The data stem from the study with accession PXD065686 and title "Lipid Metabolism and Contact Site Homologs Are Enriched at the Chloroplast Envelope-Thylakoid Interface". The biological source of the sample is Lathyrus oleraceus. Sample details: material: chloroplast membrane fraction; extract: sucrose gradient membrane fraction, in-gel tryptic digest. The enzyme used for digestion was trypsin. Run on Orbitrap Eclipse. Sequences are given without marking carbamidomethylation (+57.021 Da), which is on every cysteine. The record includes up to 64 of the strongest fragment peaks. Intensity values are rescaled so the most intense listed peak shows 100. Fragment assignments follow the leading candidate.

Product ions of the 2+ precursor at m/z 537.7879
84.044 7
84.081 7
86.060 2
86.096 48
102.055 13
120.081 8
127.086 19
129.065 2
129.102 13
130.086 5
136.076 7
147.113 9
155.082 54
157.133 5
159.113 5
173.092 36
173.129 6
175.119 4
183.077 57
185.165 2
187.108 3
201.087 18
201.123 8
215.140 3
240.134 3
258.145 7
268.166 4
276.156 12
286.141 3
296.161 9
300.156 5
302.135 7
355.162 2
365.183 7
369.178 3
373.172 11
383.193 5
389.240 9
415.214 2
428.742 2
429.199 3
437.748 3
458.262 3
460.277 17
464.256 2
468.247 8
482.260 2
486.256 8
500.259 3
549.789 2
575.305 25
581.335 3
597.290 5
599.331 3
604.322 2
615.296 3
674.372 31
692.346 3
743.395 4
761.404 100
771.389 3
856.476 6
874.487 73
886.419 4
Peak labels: y1 +K 147.113, y2 +E 276.156, y3 +I 389.240, y7 761.404, y8 +L 874.487, y8++ 437.748, b2 +AE 201.087, b5 +LTA 486.256, y1-H2O 129.102, y1-NH3 130.086, y2-H2O 258.145, y7-H2O 743.395, y8-H2O 856.476, y8-H2O++ 428.742, b2-H2O 183.077, b3-H2O 296.161, b5-H2O 468.247, a2 173.092, a5 458.262, internal-LT 215.140, internal-TAAE 373.172, immonium E-H2O 84.044, immonium K-NH3 84.081, immonium L/I 86.096, immonium E 102.055
Peptide matches:
- AELTAAEIEK (confidence 0.85)
- AELTAEAIEK (confidence 0.10)
The peaks leave doubt about the order of one residue pair.
PTMs: none
Chemical formula: C46H79N11O18
Share of listed intensity explained: 63%
Backbone bonds with an ion: 6 of 9
Protein: Uncharacterized protein (KIW84_064232, A0A9D4WB08)
Location: 324-333
Organism: Pisum sativum
Observed mass: 1073.561 Da
Order not shown by the fragments: A1-E2, T4-A5, A6-E7